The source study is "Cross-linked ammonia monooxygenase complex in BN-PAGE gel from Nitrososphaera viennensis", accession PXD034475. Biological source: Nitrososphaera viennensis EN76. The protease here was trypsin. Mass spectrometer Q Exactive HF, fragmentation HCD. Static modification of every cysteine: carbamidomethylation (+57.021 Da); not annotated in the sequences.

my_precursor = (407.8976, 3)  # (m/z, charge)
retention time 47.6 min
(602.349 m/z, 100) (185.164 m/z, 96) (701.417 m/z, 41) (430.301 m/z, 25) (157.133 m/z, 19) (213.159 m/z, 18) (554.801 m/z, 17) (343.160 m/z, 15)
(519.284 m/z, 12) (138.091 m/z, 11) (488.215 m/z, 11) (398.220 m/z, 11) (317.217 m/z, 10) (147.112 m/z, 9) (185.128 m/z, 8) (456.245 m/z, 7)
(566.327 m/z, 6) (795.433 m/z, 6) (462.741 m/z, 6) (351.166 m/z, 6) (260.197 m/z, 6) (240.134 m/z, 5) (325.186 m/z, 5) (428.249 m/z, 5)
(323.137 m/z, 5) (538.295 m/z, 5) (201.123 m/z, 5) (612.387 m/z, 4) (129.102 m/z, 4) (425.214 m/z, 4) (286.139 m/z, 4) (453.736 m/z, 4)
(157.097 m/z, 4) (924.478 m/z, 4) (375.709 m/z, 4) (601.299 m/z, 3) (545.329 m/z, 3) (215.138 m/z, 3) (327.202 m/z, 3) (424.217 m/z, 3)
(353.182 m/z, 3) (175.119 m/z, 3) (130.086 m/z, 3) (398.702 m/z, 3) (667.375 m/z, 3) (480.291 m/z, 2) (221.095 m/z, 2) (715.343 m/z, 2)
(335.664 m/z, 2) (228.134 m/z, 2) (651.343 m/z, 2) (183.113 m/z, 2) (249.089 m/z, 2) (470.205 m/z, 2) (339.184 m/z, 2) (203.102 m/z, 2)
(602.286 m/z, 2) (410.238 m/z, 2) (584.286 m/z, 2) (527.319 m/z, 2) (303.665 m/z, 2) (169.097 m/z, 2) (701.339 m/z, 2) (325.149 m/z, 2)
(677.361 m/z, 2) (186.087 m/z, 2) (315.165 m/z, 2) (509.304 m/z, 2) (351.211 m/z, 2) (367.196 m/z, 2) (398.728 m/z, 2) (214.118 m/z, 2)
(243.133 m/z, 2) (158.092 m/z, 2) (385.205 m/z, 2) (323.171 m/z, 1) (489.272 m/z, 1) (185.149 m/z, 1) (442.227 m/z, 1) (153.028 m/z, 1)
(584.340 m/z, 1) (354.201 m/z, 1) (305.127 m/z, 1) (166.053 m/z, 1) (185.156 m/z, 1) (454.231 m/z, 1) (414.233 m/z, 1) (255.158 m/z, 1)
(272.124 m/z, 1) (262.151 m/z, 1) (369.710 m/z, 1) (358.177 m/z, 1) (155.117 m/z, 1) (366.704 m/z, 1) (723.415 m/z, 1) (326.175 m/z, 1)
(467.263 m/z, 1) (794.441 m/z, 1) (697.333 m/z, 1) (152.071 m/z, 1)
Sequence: LALEGK[+72.0211]LYSR, tentative
Precursor neutral mass: 1220.671 Da
Labelled peaks:
  157.13 a2
  158.09 y1-NH3
  175.12 y1
  185.13 b2
  262.15 y2
  369.71 y5++
  398.22 y6++
  425.21 y3
  453.74 y7-H2O++
  454.23 y7-NH3++
  462.74 y7++
  519.28 y8++
  538.30 y4
  554.80 y9++
  795.43 y6
  924.48 y7